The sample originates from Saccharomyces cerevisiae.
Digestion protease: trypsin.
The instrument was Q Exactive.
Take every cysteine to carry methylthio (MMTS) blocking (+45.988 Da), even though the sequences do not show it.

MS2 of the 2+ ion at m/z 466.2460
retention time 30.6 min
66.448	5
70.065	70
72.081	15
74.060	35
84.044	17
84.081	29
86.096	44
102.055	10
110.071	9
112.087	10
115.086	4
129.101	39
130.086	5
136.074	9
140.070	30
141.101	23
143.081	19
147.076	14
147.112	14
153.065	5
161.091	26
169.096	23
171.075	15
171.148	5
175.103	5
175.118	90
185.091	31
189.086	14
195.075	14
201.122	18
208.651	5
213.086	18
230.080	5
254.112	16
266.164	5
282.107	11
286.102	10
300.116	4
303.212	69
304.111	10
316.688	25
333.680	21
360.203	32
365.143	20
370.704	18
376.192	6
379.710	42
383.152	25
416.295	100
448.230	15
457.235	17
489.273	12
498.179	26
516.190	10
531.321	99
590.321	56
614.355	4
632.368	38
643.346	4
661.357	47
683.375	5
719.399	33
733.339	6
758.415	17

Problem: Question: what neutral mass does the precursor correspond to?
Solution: By the relation M = (m/z − 1.00728) × 2, M is 930.477 Da.

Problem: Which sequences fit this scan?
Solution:
#1 [-17.0265]-QTSTDIKR (0.99)

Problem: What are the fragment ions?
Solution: 175.118 = y1 +R; 303.212 = y2 +K; 416.295 = y3 +I; 531.321 = y4 +D; 266.164 = y4++; 632.368 = y5 +T; 316.688 = y5++; 719.399 = y6 +S; 360.203 = y6++; 213.086 = b2 +[-17.0265]-QT; 300.116 = b3 +S; 516.190 = b5 +TD; 614.355 = y5-H2O; 195.075 = b2-H2O; 282.107 = b3-H2O; 383.152 = b4-H2O; 498.179 = b5-H2O; 84.044 = a1; 185.091 = a2; 457.235 = parent-H2O++; 161.091 = int TS-CO; 171.075 = int TS-H2O; 189.086 = int TS; 286.102 = int STD-H2O; 304.111 = int STD; 74.060 = immonium T; 84.081 = immonium K-NH3; 86.096 = immonium L/I; 112.087 = immonium R-NH3